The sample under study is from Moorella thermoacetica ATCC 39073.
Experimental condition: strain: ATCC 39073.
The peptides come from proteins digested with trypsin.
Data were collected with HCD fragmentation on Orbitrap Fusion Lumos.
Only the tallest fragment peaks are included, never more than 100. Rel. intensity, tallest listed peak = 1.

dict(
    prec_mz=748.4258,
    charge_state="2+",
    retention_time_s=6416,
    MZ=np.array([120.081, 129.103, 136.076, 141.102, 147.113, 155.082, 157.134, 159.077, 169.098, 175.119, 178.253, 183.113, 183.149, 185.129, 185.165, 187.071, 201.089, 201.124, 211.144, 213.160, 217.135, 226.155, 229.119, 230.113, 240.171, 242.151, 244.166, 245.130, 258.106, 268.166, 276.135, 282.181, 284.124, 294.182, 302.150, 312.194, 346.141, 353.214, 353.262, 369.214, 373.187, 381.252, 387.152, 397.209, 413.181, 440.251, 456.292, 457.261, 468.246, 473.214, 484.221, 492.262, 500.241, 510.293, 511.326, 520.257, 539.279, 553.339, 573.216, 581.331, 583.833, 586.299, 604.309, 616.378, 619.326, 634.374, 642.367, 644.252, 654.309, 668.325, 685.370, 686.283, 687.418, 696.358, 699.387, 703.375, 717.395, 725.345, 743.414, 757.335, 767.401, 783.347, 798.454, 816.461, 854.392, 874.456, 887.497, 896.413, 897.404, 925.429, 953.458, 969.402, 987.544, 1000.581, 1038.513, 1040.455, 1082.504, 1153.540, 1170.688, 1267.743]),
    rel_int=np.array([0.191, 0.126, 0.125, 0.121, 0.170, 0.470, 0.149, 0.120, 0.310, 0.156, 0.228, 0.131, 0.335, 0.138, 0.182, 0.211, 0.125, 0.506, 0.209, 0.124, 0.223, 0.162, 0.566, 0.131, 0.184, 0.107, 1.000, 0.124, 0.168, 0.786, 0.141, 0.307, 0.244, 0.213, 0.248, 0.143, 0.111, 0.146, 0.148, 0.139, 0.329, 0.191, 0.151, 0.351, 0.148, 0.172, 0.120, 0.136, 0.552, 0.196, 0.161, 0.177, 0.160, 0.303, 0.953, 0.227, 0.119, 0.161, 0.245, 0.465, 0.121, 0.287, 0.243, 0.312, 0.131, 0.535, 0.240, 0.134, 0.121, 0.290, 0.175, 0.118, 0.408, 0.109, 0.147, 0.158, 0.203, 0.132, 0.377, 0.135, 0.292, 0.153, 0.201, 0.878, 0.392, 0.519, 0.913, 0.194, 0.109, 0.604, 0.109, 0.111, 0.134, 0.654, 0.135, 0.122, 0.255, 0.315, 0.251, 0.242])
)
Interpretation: DIPGLLAEAGLTGLR (99%)
Molecular formula: C66H114N18O21; Calculated monoisotopic mass: 1494.8406 Da; Error: -2.4 ppm; Bonds covered: 8 of 14; Precursor neutral mass: 1494.837 Da; Order not shown by the fragments: D1-I2, G4-L5, G10-L14
Assignments:
- y1, 175.119
- y6, 616.378
- y7, 687.418
- y8, 816.461
- y9, 887.497
- y10, 1000.581
- y12, 1170.688
- y13, 1267.743
- y13^2+, 634.374
- b2, 229.119
- y8-18, 798.454
- a2, 201.124
- internal-AGL, 242.151
- internal-IPG, 268.166
- internal-IPGL, 381.252
- internal-PGLLAE, 581.331